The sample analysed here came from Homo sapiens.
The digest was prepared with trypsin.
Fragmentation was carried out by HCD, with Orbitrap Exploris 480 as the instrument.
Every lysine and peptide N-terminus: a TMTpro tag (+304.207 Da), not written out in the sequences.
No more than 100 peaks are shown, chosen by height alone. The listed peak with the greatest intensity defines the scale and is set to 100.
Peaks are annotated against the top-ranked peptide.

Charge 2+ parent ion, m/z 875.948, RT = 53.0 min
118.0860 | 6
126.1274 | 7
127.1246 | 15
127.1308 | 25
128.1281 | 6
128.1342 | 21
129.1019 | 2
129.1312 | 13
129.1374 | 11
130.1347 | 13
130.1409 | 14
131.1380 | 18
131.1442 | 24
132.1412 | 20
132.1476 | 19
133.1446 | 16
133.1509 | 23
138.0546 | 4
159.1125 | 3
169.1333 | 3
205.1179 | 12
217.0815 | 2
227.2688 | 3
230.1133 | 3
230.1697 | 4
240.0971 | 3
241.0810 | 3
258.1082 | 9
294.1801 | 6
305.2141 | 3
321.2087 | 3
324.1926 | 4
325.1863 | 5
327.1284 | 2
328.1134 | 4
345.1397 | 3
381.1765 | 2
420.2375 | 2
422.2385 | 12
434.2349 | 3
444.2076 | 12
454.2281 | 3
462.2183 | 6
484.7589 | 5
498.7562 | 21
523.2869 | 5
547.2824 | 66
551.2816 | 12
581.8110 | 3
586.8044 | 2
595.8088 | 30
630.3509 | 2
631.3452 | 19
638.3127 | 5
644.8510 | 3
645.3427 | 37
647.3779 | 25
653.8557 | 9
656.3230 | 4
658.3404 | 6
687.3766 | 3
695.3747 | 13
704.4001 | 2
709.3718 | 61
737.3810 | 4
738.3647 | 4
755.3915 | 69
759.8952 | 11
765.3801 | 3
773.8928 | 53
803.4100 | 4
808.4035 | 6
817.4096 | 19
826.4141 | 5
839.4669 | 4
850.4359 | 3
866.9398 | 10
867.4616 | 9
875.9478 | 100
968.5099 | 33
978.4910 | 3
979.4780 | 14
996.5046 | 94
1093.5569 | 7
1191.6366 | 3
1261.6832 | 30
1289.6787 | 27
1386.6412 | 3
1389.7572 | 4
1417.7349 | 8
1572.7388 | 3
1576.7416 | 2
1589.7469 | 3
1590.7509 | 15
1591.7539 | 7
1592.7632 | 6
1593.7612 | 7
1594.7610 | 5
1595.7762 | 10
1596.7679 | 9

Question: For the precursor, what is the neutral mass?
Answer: It comes to 1749.881 Da, via (m/z − 1.00728) × 2.

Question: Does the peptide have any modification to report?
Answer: The answer is no.

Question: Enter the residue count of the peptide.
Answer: Its length is 13 residues.

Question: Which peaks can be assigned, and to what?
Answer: p++ (875.9478) | b6+ (996.5046) | y7+ (755.3915) | b7++ (547.2824) | b10++ (709.3718) | b11++ (773.8928) | b9++ (645.3427) | a6+ (968.5099) | a9+ (1261.6832) | b8++ (595.8088) | b9+ (1289.6787) | tag reporter (127.1308) | b3+ (647.3779) | tag reporter (131.1442) | tag reporter (133.1509) | tag reporter (128.1342) | b6++ (498.7562) | tag reporter (132.1412) | tag reporter (132.1476) | b12++ (817.4096) | tag reporter (131.1380) | tag reporter (133.1446) | tag reporter (127.1246) | b6-NH3+ (979.4780) | tag reporter (130.1409) | tag reporter (129.1312) | tag reporter (130.1347) | y4-H2O+ (444.2076) | int(PPVQE) (551.2816) | int(PPVQ) (422.2385) | y2+ (205.1179) | tag reporter (129.1374) | p-H2O++ (866.9398) | b5+ (867.4616) | int(QE) (258.1082) | b10+ (1417.7349) | b7+ (1093.5569) | tag reporter (126.1274) | tag reporter (128.1281) | y1+ (118.0860) | y4+ (462.2183) | b12-H2O++ (808.4035) | int(PPV) (294.1801) | y6+ (658.3404) | int(PPVQES) (638.3127) | int(PVQ) (325.1863) | a5+ (839.4669) | y7-NH3+ (738.3647) | y7-H2O+ (737.3810) | b6-H2O+ (978.4910) | int(QES) (345.1397) | int(QE-H2O) (240.0971) | int(PVQE) (454.2281) | b4-NH3+ (687.3766) | b5-NH3+ (850.4359) | int(QE-CO) (230.1133) | b11-NH3++ (765.3801) | intact tag (305.2141) | b8-H2O++ (586.8044) | b3-NH3+ (630.3509) | b4+ (704.4001) | int(ES) (217.0815) | int(QES-H2O) (327.1284)

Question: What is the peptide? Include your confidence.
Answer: RADGYEPPVQESV - 99%

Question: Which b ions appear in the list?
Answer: b3, b4, b5, b6, b7, b8, b9, b10, b11 and b12.

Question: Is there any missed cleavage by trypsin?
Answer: 1, C-terminal to R1.

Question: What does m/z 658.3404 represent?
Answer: m/z 658.3404 is assigned as y6+, that is, the last 6 residues (PVQESV), charge 1+.